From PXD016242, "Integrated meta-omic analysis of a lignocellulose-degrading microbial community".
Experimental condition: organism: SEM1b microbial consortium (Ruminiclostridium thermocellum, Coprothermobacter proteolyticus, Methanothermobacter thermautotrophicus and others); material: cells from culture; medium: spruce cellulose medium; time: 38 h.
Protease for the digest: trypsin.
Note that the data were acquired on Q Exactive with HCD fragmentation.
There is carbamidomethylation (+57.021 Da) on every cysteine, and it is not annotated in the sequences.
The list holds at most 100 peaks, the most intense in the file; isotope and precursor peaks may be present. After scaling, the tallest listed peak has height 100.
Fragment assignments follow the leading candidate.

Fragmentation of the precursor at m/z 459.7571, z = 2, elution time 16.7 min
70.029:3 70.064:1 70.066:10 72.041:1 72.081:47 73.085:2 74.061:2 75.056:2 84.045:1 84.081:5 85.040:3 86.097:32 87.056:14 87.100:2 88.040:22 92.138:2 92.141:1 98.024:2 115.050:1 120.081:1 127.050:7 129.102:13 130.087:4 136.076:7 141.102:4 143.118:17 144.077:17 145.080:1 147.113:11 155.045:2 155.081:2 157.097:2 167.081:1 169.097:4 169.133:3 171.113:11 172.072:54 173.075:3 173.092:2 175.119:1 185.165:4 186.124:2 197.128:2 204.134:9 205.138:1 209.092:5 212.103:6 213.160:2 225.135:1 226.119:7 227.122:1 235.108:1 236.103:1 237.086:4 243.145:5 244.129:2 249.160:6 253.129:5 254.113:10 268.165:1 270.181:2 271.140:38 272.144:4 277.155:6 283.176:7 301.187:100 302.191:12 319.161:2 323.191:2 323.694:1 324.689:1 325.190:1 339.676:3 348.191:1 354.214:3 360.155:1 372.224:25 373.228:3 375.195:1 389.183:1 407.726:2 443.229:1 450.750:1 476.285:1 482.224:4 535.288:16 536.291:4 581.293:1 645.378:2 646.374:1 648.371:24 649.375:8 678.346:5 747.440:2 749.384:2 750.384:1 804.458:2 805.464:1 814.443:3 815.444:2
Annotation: 147.113 y1 +K, 204.134 y2 +G, 301.187 y3 +P, 372.224 y4 +A, 535.288 y5 +Y, 648.371 y6 +L, 324.689 y6^2+, 747.440 y7 +V, 804.458 y8 +G, 172.072 b2 +NG, 271.140 b3 +V, 129.102 y1-18, 130.087 y1-17, 186.124 y2-18, 283.176 y3-18, 354.214 y4-18, 155.045 b2-17, 253.129 b3-18, 254.113 b3-17, 87.056 a1, 144.077 a2, 243.145 a3, 450.750 parent-18^2+, 141.102 AP-28 internal, 155.081 PG internal, 157.097 GV internal, 169.097 AP internal, 185.165 VL-28 internal, 213.160 VL internal, 226.119 APG internal, 235.108 YA internal, 249.160 LY-28 internal, 270.181 GVL internal, 277.155 LY internal, 348.191 LYA internal, 389.183 YAPG internal, 70.066 Imm-P, 72.081 Imm-V, 84.081 Imm-K-17, 86.097 Imm-L/I, 136.076 Imm-Y, 73.085 Imm-V 13C, 87.100 Imm-L/I 13C, 145.080 a2 13C, 173.075 b2 13C, 205.138 y2 13C, 227.122 APG internal 13C, 272.144 b3 13C, 302.191 y3 13C, 373.228 y4 13C, 536.291 y5 13C, 649.375 y6 13C, 805.464 y8 13C
Candidates, best first:
1. NGVLYAPGK (prob. 99%)
Formula: C42H67N11O12; Precursor error: +2.8 ppm; Backbone bonds with an ion: 8 of 8; Taxon: Acetivibrio thermocellus; Neutral mass: 917.500 Da; Residues the ladder does not order: none